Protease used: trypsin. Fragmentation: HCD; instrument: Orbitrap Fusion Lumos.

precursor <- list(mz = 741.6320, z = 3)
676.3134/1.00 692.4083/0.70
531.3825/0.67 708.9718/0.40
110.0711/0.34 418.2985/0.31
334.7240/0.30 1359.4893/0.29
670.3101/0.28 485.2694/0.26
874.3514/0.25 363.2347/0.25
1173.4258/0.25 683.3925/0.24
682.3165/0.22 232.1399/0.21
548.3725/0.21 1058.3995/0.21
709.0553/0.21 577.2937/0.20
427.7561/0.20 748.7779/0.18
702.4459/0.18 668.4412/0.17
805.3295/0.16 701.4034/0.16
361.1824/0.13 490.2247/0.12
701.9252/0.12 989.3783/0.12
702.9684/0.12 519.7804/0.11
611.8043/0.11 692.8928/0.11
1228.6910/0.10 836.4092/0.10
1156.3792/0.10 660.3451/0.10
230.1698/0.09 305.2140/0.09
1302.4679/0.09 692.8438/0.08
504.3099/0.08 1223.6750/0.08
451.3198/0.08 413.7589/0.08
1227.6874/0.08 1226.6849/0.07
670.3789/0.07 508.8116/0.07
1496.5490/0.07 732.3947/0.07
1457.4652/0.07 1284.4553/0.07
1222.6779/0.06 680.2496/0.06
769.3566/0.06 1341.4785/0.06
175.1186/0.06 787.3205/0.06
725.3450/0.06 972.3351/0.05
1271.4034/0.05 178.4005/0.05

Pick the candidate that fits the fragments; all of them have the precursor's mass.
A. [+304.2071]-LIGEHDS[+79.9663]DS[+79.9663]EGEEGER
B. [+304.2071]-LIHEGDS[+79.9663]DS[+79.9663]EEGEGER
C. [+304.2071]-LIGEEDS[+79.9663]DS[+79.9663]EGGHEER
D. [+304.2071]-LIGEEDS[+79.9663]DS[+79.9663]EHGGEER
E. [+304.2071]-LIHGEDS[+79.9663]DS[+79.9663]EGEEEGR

[+304.2071]-LIHGEDS[+79.9663]DS[+79.9663]EGEEEGR, listed as E.

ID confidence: confident
Annotated peaks: imm. H 110.07 | y_1 175.12 | y_2 232.14 | intact tag 305.21 | b_3(2+) 334.72 | y_3 361.18 | b_4(2+) 363.23 | b_1 418.30 | b_5(2+) 427.76 | b_6(2+) 485.27 | y_4 490.22 | b_7-98(2+) 519.78 | b_2 531.38 | b_8-98(2+) 577.29 | b_3 668.44 | p-98(3+) 708.97 | y_7-18 787.32 | y_7 805.33 | y_8-98 874.35 | y_8 972.34 | y_9-98 989.38 | y_10-98 1156.38 | y_11-98 1271.40 | y_13-98 1457.47